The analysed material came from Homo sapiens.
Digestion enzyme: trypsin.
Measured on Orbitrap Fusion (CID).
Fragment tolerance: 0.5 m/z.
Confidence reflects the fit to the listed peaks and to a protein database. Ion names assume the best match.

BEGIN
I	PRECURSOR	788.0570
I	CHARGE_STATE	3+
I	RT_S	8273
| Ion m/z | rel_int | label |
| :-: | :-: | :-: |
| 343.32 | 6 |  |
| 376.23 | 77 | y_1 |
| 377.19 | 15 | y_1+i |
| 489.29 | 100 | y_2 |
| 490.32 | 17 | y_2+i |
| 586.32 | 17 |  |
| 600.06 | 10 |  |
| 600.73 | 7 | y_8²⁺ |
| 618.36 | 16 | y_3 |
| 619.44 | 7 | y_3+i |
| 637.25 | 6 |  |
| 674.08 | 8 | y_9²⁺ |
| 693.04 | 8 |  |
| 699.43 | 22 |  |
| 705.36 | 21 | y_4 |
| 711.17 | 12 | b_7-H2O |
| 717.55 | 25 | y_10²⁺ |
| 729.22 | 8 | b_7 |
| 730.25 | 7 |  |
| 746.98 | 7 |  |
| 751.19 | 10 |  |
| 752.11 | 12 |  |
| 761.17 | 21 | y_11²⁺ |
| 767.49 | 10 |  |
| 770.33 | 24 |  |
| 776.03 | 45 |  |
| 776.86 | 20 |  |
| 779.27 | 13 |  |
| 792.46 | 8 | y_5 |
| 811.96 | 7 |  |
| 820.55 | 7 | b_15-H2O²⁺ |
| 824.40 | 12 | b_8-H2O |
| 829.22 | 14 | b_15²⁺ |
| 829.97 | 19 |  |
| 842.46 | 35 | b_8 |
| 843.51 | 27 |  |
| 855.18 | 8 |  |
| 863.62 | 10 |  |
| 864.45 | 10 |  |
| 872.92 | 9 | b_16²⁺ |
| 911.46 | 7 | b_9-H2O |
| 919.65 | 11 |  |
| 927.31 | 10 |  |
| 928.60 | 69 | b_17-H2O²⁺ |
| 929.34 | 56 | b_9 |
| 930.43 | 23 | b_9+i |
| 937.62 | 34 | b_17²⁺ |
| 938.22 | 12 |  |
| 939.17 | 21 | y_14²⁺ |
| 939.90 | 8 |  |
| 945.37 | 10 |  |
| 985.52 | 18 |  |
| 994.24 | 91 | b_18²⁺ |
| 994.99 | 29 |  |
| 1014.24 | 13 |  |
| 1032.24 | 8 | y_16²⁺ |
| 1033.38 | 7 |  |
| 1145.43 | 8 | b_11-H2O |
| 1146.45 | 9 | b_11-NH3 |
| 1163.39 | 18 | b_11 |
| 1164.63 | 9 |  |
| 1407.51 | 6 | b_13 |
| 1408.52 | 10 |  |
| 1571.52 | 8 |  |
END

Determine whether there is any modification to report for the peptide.
Yes, it is modified: a TMT 6/10/11-plex tag on K19.

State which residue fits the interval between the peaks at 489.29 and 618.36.
With a residue mass of 129.04, glutamate (E) matches the gap of 129.07.

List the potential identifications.
LGESVQDLSSFDEYSSELK[+229.1629]
P(correct): 99%

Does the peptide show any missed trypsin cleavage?
It has none.

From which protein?
V-type proton ATPase subunit H (ATP6V1H, Q9UI12), residues 342 to 360.